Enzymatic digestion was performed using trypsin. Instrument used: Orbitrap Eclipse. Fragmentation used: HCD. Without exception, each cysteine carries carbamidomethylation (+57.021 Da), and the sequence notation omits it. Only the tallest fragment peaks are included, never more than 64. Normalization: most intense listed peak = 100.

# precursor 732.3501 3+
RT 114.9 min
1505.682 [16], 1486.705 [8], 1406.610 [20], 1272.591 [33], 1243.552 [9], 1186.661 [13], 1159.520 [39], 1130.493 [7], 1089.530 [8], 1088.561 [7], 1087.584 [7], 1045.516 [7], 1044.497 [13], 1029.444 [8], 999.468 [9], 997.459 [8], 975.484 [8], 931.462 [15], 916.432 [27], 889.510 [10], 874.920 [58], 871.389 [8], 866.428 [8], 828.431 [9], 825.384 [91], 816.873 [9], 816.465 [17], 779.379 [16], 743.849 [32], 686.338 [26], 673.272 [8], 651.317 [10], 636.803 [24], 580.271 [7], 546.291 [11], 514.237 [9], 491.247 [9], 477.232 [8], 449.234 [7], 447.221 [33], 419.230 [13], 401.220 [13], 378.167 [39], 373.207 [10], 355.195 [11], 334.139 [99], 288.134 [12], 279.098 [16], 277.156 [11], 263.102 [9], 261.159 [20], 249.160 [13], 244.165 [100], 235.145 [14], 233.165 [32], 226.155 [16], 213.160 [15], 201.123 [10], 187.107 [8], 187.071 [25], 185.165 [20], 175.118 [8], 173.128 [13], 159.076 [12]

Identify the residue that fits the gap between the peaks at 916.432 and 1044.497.
Spacing 128.065 -> glutamine (Q), residue mass 128.059.

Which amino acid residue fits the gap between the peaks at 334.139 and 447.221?
Spacing 113.082 -> leucine or isoleucine (L/I), residue mass 113.084.

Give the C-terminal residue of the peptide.
That is lysine (K).

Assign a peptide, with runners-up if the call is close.
1) ADFLVYDVLDQHQMFEPK [0.99]

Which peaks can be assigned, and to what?
244.17	y2
373.21	y3
187.11	y3 2+
651.32	y5
779.38	y6
916.43	y7
1044.50	y8
1159.52	y9
1272.59	y10
636.80	y10 2+
686.34	y11 2+
1486.71	y12
743.85	y12 2+
825.38	y13 2+
874.92	y14 2+
931.46	y15 2+
187.07	b2
334.14	b3
447.22	b4
546.29	b5
226.16	y2-H2O
355.20	y3-H2O
514.24	y8-NH3 2+
816.87	y13-NH3 2+
159.08	a2
419.23	a4
185.17	internal-LV-CO
213.16	internal-LV
233.17	internal-FL-CO
261.16	internal-FL
263.10	internal-DF
279.10	internal-YD
378.17	internal-VYD
477.23	internal-VYDV
491.25	internal-LVYD

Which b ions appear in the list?
b2, b3, b4 and b5.

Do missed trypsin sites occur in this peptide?
No.

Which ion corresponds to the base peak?
It is y2 at m/z 244.165: the last 2 residues (PK), charge 1+.